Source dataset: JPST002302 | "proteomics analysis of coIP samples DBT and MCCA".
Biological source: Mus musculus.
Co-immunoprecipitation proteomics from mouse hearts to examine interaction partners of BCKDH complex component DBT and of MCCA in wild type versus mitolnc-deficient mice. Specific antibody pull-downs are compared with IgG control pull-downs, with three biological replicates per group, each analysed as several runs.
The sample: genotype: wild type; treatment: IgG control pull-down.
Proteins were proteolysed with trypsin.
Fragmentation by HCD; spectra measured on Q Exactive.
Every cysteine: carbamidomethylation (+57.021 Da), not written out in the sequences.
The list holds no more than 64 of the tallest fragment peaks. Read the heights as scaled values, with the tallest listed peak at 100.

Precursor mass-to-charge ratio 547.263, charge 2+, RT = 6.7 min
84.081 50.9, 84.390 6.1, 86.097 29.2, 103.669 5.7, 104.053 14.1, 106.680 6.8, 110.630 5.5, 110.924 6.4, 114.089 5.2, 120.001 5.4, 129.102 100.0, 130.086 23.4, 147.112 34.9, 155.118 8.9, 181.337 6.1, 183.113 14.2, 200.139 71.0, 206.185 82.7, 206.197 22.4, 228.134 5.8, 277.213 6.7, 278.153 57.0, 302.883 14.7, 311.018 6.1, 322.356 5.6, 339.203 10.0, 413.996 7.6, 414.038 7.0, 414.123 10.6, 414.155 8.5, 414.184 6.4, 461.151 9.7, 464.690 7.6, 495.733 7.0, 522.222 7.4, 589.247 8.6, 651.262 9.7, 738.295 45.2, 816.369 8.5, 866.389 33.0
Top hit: NLKSEEDMK [near certain]
Modified residues: none | Calculated mass: 1092.5121 Da | Bond coverage: 6 of 8 | Observed mass: 1092.511 Da
Peak labels: [(84.081, "imm(K-NH3)"), (86.097, "imm(L/I)"), (104.053, "imm(M)"), (129.102, "y1-H2O"), (130.086, "y1-NH3"), (147.112, "y1"), (200.139, "a2"), (228.134, "b2"), (278.153, "y2"), (339.203, "b3-NH3"), (461.151, "internal-SEED"), (522.222, "y4"), (651.262, "y5"), (738.295, "y6"), (816.369, "b7"), (866.389, "y7")]